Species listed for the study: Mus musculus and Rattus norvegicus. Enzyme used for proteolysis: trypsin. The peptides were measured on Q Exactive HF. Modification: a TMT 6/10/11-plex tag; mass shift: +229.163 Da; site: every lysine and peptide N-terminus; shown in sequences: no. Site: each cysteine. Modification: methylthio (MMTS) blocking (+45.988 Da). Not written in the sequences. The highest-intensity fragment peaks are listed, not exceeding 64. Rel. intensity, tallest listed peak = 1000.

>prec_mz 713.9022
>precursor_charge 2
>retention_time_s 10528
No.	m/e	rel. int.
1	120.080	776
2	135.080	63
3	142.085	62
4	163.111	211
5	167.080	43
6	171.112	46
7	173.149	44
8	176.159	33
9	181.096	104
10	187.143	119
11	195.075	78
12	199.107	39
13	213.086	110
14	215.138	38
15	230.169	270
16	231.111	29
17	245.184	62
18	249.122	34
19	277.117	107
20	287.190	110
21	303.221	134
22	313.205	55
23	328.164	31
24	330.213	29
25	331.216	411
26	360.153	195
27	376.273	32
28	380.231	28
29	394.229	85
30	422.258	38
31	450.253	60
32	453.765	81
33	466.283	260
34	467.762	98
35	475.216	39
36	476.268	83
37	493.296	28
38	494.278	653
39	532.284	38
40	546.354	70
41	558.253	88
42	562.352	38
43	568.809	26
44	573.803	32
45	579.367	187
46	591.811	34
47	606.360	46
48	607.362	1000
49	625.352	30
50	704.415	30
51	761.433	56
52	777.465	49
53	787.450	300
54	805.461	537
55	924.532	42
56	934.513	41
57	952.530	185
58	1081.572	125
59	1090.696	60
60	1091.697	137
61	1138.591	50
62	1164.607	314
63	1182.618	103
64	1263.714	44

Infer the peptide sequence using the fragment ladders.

Precursor m/z = 713.9022, charge = 2+, neutral mass = 1425.790 Da.

b ladder, starting at 1.007 for a proton, read from the N-terminus:
b1 331.216: +330.209 = T with the terminal +229.16
b2 494.278: +163.062 = Y
b3 607.362: +113.084 = L/I
b4 704.415: +97.053 = P
b5 805.461: +101.046 = T
b6 952.530: +147.069 = F
b7 1081.572: +129.042 = E
b8 1182.618: +101.046 = T
Last b -> MH+ - H2O (whole peptide): 226.17 = perhaps L/I + L/I

The steps fix TYLPTFET[226.17], where a mass stands for residues that they leave open. Leu and Ile weigh the same, so both are written L.

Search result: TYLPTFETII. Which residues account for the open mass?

- II: calculated 226.168, observed 226.17
Its calculated mass is 1425.796 Da, and the precursor gives 1425.790.

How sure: secure
Peak annotations: 245.184 [y2], 331.216 [b1], 494.278 [b2], 607.362 [b3], 704.415 [b4], 805.461 [b5], 952.530 [b6], 1081.572 [b7], 1182.618 [b8], 476.268 [b2-H2O], 787.450 [b5-H2O], 934.513 [b6-H2O], 1164.607 [b8-H2O], 303.221 [a1], 466.283 [a2], 579.367 [a3], 777.465 [a5], 924.532 [a6], 171.112 [internal PT-CO], 181.096 [internal PT-H2O], 187.143 [internal TI-CO], 199.107 [internal PT], 215.138 [internal TI], 231.111 [internal TF-H2O], 249.122 [internal TF], 277.117 [internal FE], 475.216 [internal PTFE], 120.080 [F immonium], 230.169 [tag ion]